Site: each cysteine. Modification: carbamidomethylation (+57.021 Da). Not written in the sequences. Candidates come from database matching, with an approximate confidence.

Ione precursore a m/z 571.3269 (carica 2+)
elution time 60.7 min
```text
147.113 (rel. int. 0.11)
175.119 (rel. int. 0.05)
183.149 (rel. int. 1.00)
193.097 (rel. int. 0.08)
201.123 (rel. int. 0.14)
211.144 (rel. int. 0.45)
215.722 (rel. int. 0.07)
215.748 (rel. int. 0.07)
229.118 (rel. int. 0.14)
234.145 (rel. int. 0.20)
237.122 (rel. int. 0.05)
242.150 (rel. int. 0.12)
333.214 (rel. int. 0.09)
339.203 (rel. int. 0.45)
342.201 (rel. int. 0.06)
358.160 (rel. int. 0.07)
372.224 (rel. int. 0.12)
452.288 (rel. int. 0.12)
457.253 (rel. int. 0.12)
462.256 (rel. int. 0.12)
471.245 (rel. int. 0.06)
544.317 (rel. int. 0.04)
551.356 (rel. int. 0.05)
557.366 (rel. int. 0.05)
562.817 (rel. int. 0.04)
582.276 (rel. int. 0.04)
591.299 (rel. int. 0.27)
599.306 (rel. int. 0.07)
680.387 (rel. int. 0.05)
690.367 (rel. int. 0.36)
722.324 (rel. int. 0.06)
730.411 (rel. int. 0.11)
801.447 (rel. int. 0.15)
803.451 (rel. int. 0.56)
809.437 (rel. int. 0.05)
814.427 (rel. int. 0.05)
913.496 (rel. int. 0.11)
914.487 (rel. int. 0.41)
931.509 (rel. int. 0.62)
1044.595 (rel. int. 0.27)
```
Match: PLQLVEEVSK
Confidence in the match: 0.99
Molecular formula: C51H88N12O17
Calculated mass: 1140.6390 Da
Share of listed intensity explained: 85%
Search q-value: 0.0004
Species: Bos taurus
Order not shown by the fragments: none
Fragment assignments: 147.11 is y1, 234.15 is y2, 333.21 is y3, 462.26 is y4, 591.30 is y5, 690.37 is y6, 803.45 is y7, 931.51 is y8, 1044.60 is y9, 211.14 is b2, 339.20 is b3, 452.29 is b4, 551.36 is b5, 809.44 is b7, 913.50 is y8-H2O, 914.49 is y8-NH3, 457.25 is y8-H2O 2+, 183.15 is a2, 562.82 is p-NH3 2+, 201.12 is internal VE-CO, 229.12 is internal VE, 242.15 is internal LQ, 342.20 is internal LVE, 358.16 is internal VEE, 471.25 is internal LVEE

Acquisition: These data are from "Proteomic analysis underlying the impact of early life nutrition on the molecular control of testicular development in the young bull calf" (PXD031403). Sampled organism(s): Bos taurus. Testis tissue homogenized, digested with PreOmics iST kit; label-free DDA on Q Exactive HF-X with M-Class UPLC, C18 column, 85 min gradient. Conditions of this sample: material: testes parenchyma. Peptides were produced with trypsin as the protease. Fragmentation mode: HCD.